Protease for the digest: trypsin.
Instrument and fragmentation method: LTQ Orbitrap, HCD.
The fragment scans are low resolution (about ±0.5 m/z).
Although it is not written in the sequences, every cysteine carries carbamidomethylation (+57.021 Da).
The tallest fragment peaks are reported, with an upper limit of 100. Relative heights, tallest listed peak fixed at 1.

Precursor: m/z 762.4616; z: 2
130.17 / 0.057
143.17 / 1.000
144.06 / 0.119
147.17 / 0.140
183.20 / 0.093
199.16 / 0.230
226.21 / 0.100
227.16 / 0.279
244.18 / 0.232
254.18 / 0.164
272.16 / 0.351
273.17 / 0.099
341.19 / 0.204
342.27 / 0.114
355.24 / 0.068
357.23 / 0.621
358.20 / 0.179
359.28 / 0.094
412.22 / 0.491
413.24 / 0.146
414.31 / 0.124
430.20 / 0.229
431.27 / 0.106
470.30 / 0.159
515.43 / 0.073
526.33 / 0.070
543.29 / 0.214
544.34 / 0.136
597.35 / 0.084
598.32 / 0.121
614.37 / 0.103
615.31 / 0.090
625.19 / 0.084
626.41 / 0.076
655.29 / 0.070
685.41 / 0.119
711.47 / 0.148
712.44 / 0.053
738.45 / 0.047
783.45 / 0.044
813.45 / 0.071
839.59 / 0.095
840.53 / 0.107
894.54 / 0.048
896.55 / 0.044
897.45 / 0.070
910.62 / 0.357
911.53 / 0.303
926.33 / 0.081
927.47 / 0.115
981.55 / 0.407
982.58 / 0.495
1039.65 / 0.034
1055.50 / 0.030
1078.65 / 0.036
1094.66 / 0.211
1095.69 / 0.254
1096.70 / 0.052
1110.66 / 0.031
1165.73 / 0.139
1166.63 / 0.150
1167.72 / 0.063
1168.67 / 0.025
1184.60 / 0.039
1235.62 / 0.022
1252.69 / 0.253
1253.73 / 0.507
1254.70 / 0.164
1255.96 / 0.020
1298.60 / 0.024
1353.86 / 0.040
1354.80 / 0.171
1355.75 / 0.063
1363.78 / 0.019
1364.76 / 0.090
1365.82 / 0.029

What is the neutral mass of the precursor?
Take the m/z, subtract 1.00728, multiply what remains by 2, and you get 1522.909 Da.

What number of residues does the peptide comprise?
Residues: 14.

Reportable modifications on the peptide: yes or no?
Modifications to report: none.

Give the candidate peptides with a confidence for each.
- TGLAVLELQNKLPK - 95%

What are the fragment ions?
y1-NH3: 130.17
y1: 147.17
y2-H2O: 226.21
y2-NH3: 227.16
y2 or a3: 244.18
b3-H2O: 254.18
b3: 272.16
y3: 357.23
y3 M+1: 358.20
y7: 840.53
a9: 897.45
b10: 1039.65
y11-NH3: 1235.62
y11: 1252.69

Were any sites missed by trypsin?
1 (after K11).

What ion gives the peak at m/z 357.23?
You are looking at y3 at m/z 357.23, which corresponds to the last 3 residues (LPK), charge 1+.

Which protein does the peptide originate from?
Protein strawberry notch homolog 1 (sbno1, A0A8M1NXK4), residues 453 to 466.